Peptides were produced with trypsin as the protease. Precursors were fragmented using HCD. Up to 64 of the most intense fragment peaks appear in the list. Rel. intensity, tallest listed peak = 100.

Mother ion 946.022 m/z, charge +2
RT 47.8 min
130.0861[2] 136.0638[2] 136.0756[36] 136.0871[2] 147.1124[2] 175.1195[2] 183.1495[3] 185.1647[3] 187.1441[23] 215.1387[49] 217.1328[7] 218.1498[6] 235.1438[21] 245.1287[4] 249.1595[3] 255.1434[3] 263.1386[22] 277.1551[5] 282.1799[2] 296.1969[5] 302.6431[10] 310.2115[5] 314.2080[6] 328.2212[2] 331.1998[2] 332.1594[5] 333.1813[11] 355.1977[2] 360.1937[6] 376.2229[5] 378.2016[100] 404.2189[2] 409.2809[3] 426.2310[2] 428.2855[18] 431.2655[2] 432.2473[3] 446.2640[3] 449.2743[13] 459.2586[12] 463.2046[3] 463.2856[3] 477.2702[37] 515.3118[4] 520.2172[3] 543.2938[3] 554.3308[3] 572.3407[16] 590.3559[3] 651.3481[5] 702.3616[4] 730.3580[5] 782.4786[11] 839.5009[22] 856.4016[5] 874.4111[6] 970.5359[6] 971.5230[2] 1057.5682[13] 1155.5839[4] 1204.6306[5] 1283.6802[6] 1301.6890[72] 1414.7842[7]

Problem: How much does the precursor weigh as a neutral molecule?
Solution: 1890.029 Da, found by subtracting 1.00728 from the m/z and multiplying the difference by 2.

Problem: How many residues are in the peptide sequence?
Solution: It contains 18 residues.

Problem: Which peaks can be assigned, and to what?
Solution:
y1	147.1124
y2	218.1498
y4	428.2855
y6	572.3407
y8	782.4786
y9	839.5009
y10	970.5359
y11	1057.5682
y12	1204.6306
y13	1301.6890
y13++	651.3481
y14	1414.7842
b2	215.1387
b3	378.2016
b4	477.2702
b5	590.3559
y1-NH3	130.0861
y3-NH3	314.2080
y6-H2O	554.3308
y13-H2O	1283.6802
b3-H2O	360.1937
b4-H2O	459.2586
a2	187.1441
a4	449.2743
internal-PF-CO	217.1328
internal-YV-CO	235.1438
internal-PF	245.1287
internal-LY-CO	249.1595
internal-YV	263.1386
internal-LY	277.1551
internal-PLA	282.1799
internal-VIP	310.2115
internal-PFS	332.1594
internal-PIGS	355.1977
internal-LYV	376.2229
immonium Y	136.0756

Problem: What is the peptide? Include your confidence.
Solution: TLYVIPFSMGPIGSPLAK
Confidence: 0.99

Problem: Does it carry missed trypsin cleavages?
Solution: No missed sites.

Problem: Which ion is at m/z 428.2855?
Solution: The peak at m/z 428.2855 is the ion y4, which here means the last 4 residues (PLAK), charge 1+.

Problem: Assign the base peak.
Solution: You are looking at b3 at m/z 378.2016, which corresponds to the first 3 residues (TLY), charge 1+.

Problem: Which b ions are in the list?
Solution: b2, b3, b4 and b5.